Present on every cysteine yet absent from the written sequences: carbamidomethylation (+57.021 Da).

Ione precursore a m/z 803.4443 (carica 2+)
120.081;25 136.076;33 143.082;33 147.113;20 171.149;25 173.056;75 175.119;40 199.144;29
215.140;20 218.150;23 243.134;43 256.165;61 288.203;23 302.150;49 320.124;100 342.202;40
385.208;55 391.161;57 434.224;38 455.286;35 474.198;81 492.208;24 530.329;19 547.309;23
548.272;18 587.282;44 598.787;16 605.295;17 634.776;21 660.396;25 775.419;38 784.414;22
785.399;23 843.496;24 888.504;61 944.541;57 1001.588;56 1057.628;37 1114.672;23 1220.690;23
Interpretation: (+43.01)-EFATLIIDILSEAK [confident]
Modifications: carbamylation on the N-terminus
From protein: ARF GTPase-activating protein GIT1 (GIT1, Q9Y2X7)
Protein positions: 339-352
Protein's organism: Homo sapiens
Observed mass: 1604.874 Da
Assignments: 120.081 is immonium F | 147.113 is y1 | 173.056 is b1 | 215.140 is int. TL | 218.150 is y2 | 320.124 is b2 | 342.202 is int. IID | 391.161 is b3 | 434.224 is y4 | 455.286 is int. LIID | 474.198 is b4-H2O | 492.208 is b4 | 547.309 is y5 | 587.282 is b5-H2O | 605.295 is b5 | 660.396 is y6 | 775.419 is y7 | 888.504 is y8 | 1001.588 is y9 | 1114.672 is y10

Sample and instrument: This one is from Homo sapiens. The sample: clinical group: histologically normal; time: adult; material: CD4+ T cells; extract: basic reversed-phase peptide fractionation; method: basic reversed-phase fractionation, LTQ Orbitrap Elite; fraction: 02. Peptides were generated by digestion with trypsin. Fragmentation type: HCD.